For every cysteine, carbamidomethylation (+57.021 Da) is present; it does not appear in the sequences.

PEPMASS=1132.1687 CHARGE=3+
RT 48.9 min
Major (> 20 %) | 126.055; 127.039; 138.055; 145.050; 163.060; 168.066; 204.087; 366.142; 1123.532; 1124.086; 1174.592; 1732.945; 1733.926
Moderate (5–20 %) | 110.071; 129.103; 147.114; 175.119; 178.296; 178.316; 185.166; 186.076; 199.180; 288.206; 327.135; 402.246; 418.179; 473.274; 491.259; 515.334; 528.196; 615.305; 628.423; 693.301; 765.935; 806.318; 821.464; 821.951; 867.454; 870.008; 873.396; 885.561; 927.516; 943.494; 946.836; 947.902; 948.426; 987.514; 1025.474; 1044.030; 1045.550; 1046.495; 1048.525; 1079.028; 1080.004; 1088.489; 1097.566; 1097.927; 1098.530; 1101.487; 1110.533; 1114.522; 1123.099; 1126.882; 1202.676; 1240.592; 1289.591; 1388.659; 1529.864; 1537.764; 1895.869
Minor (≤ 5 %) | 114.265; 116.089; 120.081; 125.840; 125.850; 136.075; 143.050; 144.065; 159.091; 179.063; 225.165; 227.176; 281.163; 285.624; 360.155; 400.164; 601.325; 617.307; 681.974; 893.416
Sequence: GCTVIN[Glycan:HexNAc2Hex9]GSLIINIR
How sure: fairly high
Also possible: -
Mods: an N-glycan of composition HexNAc2Hex9 on N6
Error: +3.1 ppm
Matched intensity: 35%
Bond coverage: 7 of 13
Source protein: Insulin receptor (INSR, P06213)
Protein's organism: Homo sapiens
Precursor neutral mass: 3393.484 Da
Stretches of unproven order: G1-V4, I5-N6, G7-L9
Interpreted peaks: y1 175.119, y2 288.206, y3 402.246, y4 515.334, y5 628.423, y8 885.561, b4 418.179, b4-H2O 400.164, oxonium HexNAc fragment 138.055, oxonium HexNAc fragment 144.065, oxonium HexNAc-2H2O 168.066, oxonium HexNAc-H2O 186.076, oxonium HexNAc 204.087, oxonium HexHexNAc 366.142, oxonium Hex2HexNAc 528.196, Y0 1529.864, Y1 1732.945

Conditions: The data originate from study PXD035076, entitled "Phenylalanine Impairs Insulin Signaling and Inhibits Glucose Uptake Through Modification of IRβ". Biological source: Homo sapiens. Recorded for this sample: strain: HepG2; material: cells; genotype: ectopic expression of FLAG-tagged insulin receptor; extract: anti-FLAG immunoprecipitation of insulin receptor, on-bead trypsin digest. Protease for the digest: trypsin. Instrument: Orbitrap Fusion Lumos (fragmentation by HCD).